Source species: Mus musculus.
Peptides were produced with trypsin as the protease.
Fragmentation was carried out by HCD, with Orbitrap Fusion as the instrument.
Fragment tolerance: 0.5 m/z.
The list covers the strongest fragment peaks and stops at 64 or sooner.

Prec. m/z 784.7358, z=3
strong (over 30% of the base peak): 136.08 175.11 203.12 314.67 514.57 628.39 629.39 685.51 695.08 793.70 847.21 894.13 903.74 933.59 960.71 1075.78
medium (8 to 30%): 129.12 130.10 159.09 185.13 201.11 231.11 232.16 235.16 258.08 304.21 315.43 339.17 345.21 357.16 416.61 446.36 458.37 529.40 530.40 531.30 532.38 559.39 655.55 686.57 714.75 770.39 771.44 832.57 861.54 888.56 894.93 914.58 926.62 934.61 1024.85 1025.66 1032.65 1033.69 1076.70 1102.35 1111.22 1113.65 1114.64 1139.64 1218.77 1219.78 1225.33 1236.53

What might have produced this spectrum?
MATENLEETDWVTFGVILRK (0.99)

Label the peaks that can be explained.
628.39 y5, 933.59 y8, 960.71 y16 2+, 847.21 y14 2+, 175.11 a2, 629.39 y5 13C, 1075.78 y18 2+, 685.51 y6, 314.67 y5 2+, 903.74 y15 2+, 203.12 b2, 159.09 imm W, 934.61 y8 13C, 771.44 b7-H2O, 129.12 y1-H2O, 832.57 y7, 1111.22 y19 2+, 686.57 y6 13C, 1032.65 y9, 185.13 b2-H2O, 1033.69 y9 13C, 529.40 y4, 304.21 b3, 1218.77 y10, 1219.78 y10 13C

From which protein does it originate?
Protein MCM10 homolog (Mcm10, Q0VBD2), residues 300 to 319.

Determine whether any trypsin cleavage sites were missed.
The peptide has 1, after R19.

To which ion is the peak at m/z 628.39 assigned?
Ion y5 is the peak at m/z 628.39: the last 5 residues (VILRK), charge 1+.

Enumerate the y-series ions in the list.
y4, y5, y6, y7, y8, y9, y10, y14, y15, y16, y18 and y19.